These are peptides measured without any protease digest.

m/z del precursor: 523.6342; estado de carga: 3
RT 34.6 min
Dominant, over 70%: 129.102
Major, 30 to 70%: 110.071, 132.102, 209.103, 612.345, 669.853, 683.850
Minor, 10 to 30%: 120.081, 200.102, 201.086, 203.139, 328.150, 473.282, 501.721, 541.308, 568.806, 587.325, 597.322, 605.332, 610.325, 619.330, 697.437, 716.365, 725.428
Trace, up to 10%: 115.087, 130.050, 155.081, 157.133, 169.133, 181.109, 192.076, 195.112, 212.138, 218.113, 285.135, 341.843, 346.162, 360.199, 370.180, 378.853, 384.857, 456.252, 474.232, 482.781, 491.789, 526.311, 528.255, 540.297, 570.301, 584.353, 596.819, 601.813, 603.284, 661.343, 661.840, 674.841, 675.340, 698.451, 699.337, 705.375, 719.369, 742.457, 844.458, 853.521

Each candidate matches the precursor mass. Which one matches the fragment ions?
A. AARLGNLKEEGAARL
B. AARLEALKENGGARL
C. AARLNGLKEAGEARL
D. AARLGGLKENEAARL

B, which is AARLEALKENGGARL. Number of matched b and y ions: 2 for A, 10 for B, 3 for C and 3 for D.

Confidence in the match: confident
Assignments: 115.087 a2, 132.102 y1, 456.252 y5-NH3, 473.282 y5, 482.781 b9-H2O++, 491.789 b9++, 540.297 b10-NH3++, 541.308 b5, 568.806 b11-NH3++, 570.301 y6-NH3, 584.353 a6, 587.325 y6, 596.819 b12-H2O++, 597.322 b12-NH3++, 612.345 b6, 697.437 a7, 699.337 y7-NH3, 716.365 y7, 725.428 b7, 844.458 y8, 853.521 b8